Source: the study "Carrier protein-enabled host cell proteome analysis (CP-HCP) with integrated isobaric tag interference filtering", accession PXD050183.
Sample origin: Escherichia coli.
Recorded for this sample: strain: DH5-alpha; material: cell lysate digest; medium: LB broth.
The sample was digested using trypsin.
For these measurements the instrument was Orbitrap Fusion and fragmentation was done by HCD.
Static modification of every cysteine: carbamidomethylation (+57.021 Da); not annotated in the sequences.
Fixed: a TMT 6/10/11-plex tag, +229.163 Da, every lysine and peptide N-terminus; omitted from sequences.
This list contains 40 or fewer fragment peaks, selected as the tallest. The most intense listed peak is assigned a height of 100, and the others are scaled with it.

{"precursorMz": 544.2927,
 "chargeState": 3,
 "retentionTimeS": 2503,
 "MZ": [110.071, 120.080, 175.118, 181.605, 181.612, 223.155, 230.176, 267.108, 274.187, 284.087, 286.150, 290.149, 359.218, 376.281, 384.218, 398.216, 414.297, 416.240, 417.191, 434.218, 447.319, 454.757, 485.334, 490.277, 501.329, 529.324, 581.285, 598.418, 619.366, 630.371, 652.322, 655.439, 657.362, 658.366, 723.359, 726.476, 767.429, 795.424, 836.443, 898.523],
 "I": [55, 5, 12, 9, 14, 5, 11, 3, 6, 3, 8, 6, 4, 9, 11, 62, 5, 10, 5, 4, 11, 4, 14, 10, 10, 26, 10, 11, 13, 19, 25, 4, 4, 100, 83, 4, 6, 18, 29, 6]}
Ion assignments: 175.12 y1+, 434.22 y3+, 581.29 y4+, 652.32 y5+, 723.36 y6+, 836.44 y7+, 359.22 b1+, 416.24 b2+, 529.32 b3+, 658.37 b4+, 795.42 b5+, 398.22 b5++, 454.76 b6++, 490.28 b7++, 286.15 y2-NH3+, 417.19 y3-NH3+, 501.33 a3+, 630.37 a4+, 767.43 a5+, 267.11 int EH, 290.15 int AAF, 110.07 immonium H, 120.08 immonium F
Top hit: EGLEHIAAFMQR
Probability: 99%
Close rivals: none
Modified residues: only the fixed ones
Explained intensity: 79%
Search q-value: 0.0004
From protein: Glutathione S-transferase GstA (gstA, P0A9D3)
Location: 173-184
Specificity: one end was not made by the enzyme
Stretches of unproven order: M10-Q11